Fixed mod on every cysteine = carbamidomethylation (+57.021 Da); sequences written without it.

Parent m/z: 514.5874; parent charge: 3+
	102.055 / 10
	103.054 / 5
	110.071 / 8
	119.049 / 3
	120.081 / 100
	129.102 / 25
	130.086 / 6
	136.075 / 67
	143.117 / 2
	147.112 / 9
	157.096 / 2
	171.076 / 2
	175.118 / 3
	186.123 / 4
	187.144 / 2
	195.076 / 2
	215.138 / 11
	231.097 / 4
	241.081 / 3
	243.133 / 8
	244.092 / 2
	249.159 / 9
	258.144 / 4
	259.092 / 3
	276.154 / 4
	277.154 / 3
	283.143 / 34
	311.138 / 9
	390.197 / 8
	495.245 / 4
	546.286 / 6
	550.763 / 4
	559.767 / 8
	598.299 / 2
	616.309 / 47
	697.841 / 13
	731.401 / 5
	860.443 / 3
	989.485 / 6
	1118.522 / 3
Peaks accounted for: 120.081 is imm. F, 136.075 is imm. Y, 616.309 is y11++, 283.143 is a2, 129.102 is y1-H2O, 697.841 is y12++, 215.138 is int(LE-CO), 102.055 is imm. E, 311.138 is b2, 147.112 is y1, 249.159 is int(YL-CO), 559.767 is y10++, 243.133 is int(LE), 390.197 is y3, 130.086 is y1-NH3, 989.485 is y9, 546.286 is y5, 731.401 is y7, 186.123 is int(GK), 258.144 is y2-H2O, 550.763 is y10-H2O++, 276.154 is y2, 495.245 is y9++, 231.097 is int(EE-CO), 241.081 is int(EE-H2O), 259.092 is int(EE), 1118.522 is y10, 860.443 is y8, 277.154 is int(YL), 157.096 is int(GV), 244.092 is int(NE)
Hits:
1) FYLEEEGKGVNEK (99%)
Modified residues: none
Precursor mass error: -0.4 ppm
Matched intensity: 94%
Bonds covered: 10 of 12
Measured neutral mass: 1540.740 Da
Order taken from the database: G7-K8, G9-V10

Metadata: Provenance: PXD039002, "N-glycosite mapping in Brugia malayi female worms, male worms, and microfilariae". The sample was taken from Brugia malayi. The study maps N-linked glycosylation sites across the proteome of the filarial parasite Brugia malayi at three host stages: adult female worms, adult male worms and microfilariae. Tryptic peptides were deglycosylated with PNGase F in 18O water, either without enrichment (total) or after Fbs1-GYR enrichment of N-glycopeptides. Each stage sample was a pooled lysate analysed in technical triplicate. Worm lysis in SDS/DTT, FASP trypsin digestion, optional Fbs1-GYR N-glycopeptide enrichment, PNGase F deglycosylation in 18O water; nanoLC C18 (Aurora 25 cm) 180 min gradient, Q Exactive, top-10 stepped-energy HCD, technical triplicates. Protease: trypsin. Instrument for these spectra: Q Exactive.